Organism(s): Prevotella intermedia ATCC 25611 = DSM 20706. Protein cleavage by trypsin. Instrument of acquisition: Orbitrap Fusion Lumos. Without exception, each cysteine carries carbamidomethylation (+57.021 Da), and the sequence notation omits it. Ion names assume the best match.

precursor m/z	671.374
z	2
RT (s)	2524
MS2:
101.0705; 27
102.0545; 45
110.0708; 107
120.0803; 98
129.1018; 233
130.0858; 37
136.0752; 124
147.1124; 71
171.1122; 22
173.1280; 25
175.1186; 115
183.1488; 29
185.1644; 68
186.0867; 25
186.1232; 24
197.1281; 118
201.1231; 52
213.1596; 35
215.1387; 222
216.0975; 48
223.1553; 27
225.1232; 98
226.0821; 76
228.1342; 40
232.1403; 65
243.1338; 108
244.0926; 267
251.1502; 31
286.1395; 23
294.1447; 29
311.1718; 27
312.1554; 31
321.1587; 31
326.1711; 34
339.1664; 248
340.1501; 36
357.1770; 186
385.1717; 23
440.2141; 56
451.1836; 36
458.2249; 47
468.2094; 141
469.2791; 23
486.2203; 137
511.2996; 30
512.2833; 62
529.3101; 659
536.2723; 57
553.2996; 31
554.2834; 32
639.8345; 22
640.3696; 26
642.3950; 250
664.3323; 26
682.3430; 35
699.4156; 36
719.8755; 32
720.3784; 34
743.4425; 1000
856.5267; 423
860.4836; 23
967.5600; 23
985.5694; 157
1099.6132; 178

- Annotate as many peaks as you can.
  a(1) (102.0545), int. TV-28 (173.1280), y(1) (175.1186), int. TV (201.1231), a(2) (215.1387), int. NE-28 (216.0975), b(2)-18 (225.1232), int. NE-18 (226.0821), int. LN (228.1342), y(2) (232.1403), b(2) (243.1338), int. NE (244.0926), b(3)-18 (339.1664), b(3)-17 (340.1501), b(3) (357.1770), a(4) (458.2249), b(4)-18 (468.2094), b(4) (486.2203), y(5)-18 (511.2996), y(5)-17 (512.2833), y(5) (529.3101), y(6) (642.3950), b(6)-18 (682.3430), y(7) (743.4425), y(8) (856.5267), y(9)-18 (967.5600), y(9) (985.5694), y(10) (1099.6132)

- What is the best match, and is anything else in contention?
  ELNEITLPTVGR, probability 0.99

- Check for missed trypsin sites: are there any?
  No site was missed.